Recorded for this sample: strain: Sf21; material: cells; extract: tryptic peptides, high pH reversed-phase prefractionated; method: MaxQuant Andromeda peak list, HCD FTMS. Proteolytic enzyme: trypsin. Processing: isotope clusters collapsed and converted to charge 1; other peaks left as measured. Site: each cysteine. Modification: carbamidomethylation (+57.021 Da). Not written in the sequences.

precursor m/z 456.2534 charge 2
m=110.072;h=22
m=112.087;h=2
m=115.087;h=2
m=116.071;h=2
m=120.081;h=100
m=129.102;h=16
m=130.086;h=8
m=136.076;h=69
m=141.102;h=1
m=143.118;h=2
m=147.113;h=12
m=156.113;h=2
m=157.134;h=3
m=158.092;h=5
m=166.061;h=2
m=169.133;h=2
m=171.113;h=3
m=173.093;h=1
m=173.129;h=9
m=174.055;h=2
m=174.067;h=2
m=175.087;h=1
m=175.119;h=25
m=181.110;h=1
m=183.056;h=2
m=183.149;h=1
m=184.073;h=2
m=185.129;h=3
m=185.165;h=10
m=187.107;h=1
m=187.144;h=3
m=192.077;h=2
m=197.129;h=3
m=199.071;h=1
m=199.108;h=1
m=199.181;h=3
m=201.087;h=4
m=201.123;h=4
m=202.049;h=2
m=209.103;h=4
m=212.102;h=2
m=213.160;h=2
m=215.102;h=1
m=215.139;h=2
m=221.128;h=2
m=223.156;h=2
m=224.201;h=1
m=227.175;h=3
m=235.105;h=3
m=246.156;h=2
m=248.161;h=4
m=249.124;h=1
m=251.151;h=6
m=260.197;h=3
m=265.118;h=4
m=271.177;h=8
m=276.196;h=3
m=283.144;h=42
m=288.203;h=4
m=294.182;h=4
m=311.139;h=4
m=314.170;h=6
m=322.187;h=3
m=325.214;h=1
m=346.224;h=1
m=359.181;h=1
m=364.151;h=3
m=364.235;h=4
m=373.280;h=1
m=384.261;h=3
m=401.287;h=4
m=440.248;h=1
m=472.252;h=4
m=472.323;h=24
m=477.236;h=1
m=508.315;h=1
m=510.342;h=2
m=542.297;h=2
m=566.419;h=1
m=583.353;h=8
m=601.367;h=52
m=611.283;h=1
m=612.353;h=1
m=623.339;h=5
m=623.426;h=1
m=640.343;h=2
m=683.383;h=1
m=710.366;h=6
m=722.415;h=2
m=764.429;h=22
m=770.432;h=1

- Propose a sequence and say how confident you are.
  FYEALLR
Conf.: almost certain
Other possibilities: -

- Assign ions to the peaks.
  112.087 imm R-NH3 | 120.081 imm F | 136.076 imm Y | 157.134 internal-AL-CO | 158.092 y(1)-NH3 | 173.093 internal-EA-CO | 175.119 y(1) | 185.129 internal-AL | 199.181 internal-LL-CO | 201.087 internal-EA | 227.175 internal-LL | 271.177 y(2)-NH3 | 283.144 a(2) | 288.203 y(2) | 311.139 b(2) | 314.170 internal-EAL | 364.151 internal-YEA | 384.261 y(3)-NH3 | 401.287 y(3) | 472.323 y(4) | 477.236 internal-YEAL | 583.353 y(5)-H2O | 601.367 y(5) | 764.429 y(6)

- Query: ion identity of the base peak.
  The ion imm F accounts for m/z 120.081: the immonium ion of phenylalanine.

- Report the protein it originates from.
  General transcription factor IIH subunit 1 (LOC118277792, A0A9R0DGI0, Spodoptera frugiperda), residues 518 to 524 (shared; other genes: 2).

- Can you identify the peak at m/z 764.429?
  m/z: 764.429 | Ion: y(6) | Description: the last 6 residues (YEALLR), charge 1+

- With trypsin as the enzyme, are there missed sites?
  None.